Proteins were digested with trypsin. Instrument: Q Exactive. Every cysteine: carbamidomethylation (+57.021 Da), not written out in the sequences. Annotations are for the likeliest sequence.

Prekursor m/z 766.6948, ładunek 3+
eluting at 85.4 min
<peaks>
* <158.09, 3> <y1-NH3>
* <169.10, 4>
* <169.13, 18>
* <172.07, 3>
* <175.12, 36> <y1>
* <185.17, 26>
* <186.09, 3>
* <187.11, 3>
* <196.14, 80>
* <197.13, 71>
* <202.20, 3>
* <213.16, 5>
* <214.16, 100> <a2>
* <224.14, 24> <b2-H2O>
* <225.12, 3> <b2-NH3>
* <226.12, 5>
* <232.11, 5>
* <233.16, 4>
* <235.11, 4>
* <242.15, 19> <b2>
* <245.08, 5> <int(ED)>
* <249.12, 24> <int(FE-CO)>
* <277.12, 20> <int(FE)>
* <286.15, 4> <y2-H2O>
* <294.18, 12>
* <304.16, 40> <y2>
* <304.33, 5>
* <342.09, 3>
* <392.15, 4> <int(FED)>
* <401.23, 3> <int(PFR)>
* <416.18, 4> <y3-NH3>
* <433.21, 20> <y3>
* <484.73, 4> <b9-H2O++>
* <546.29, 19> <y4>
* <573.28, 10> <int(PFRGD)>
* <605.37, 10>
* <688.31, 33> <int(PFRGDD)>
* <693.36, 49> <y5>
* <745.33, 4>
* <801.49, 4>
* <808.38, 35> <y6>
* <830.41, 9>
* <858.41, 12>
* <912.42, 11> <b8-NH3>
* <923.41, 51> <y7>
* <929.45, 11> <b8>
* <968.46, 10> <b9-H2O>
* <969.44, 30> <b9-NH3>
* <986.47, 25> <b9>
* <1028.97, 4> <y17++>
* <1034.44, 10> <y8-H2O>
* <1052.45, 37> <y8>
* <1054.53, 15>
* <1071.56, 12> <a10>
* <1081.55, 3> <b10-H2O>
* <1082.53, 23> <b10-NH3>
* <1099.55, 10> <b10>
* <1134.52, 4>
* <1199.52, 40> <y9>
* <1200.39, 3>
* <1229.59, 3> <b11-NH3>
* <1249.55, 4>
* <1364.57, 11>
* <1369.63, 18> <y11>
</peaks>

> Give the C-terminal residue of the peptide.
R (arginine).

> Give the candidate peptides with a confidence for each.
QLPFRGDDGIFEDDFIEER (prob. 0.99)

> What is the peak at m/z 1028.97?
m/z 1028.97 is assigned as y17++, that is, the last 17 residues (PFRGDDGIFEDDFIEER), charge 2+.

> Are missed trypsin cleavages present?
After R5; 1 in total.